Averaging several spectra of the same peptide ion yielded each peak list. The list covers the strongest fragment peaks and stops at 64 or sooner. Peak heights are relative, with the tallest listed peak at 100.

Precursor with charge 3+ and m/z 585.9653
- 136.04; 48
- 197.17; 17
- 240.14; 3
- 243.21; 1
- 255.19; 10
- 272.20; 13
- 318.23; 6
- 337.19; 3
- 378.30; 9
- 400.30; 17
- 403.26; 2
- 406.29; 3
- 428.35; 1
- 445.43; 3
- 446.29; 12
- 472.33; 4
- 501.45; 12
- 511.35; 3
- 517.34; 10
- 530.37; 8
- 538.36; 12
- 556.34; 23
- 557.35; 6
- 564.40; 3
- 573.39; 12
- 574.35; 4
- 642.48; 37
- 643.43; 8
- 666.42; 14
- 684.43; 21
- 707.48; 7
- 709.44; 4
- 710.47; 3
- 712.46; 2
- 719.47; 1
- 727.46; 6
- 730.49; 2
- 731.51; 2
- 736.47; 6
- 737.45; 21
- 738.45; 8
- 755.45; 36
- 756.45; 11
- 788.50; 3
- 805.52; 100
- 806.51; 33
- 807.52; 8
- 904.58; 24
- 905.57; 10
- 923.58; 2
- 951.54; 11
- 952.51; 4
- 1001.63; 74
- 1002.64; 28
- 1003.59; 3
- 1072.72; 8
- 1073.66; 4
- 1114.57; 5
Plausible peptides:
  HTPGYQAPVYIEQPR (0.99)
Mods: none
Elemental formula: C80H118N22O23
Calculated monoisotopic mass: 1754.8740 Da
Fragment ions: y6 = 805.52; y8 = 1001.63; imm(Y) = 136.04; y5 = 642.48; b7 = 755.45; y6 M+1 = 806.51; y8 M+1 = 1002.64; y7 = 904.58; b5 = 556.34; b6 = 684.43; b7-H2O = 737.45; y3 = 400.30; b4²⁺ = 197.17; b6-H2O = 666.42; y2 = 272.20; y8²⁺ = 501.45; b5-H2O = 538.36; b9 = 951.54; b7 M+1 = 756.45; y7 M+1 = 905.57; y2-NH3 = 255.19; b7²⁺ = 378.30; y5 M+1 = 643.43; b7-H2O M+1 = 738.45; y9 = 1072.72; b5 M+1 = 557.35; b3-H2O = 318.23; b10 = 1114.57; b9 M+1 = 952.51; y9 M+1 = 1073.66; y4-H2O = 511.35; y6-NH3 = 788.50; y6²⁺ = 403.26

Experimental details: Taxon: Zea mays. Fragmentation technique: HCD. Fragments were measured at unit resolution, so match them within 0.5 m/z.